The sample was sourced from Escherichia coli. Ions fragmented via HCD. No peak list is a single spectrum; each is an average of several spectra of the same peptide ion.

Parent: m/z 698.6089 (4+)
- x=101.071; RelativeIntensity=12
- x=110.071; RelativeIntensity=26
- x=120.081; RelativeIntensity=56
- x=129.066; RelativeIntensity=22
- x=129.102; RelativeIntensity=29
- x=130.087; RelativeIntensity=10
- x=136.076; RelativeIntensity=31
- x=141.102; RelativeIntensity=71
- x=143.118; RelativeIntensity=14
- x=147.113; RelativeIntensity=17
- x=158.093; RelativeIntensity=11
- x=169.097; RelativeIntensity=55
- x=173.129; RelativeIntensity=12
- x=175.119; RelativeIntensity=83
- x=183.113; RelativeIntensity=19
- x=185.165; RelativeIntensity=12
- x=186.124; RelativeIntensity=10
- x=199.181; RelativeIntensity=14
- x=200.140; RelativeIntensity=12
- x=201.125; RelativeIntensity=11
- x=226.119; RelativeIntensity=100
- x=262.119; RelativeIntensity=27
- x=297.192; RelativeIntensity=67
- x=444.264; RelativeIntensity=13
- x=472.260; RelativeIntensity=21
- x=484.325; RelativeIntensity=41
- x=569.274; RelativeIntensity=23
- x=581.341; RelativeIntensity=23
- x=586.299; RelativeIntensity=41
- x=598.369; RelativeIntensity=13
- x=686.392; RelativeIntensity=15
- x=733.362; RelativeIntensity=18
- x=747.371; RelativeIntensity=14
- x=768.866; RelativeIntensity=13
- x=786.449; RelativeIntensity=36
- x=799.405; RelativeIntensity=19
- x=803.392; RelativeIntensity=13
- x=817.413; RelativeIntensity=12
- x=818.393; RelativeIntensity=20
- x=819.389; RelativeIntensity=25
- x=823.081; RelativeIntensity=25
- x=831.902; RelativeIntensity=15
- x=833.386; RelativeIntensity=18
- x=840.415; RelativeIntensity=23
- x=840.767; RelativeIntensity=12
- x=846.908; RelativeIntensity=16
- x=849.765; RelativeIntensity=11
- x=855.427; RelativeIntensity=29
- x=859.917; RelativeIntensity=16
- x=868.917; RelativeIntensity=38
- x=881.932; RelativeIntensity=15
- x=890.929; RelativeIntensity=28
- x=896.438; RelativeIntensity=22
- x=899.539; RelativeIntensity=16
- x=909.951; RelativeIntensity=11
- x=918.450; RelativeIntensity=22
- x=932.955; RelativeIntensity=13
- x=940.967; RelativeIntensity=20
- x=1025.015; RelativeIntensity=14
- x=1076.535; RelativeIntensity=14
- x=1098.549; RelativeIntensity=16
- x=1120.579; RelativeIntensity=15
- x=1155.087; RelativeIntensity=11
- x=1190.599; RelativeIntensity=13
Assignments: 101.071: a2, 120.081: imm F, 129.066: b2, 158.093: y1-NH3, 175.119: y1, 200.140: a3, 226.119: internal-PAG, 472.260: internal-PAGVF, 484.325: y4, 581.341: y5-NH3, 586.299: internal-PAGVFN, 598.369: y5, 786.449: y7, 803.392: y16-NH3²⁺, 831.902: y17-NH3²⁺, 840.415: y17²⁺, 881.932: y18-H2O²⁺, 890.929: y18²⁺, 899.539: y8
Top hit: AGVPAGVFNVVTGSAGAVGNELTSNPLVR, carrying a potassium ion in place of a proton (+37.956 Da) at an undetermined site, 90%
Organism: Escherichia coli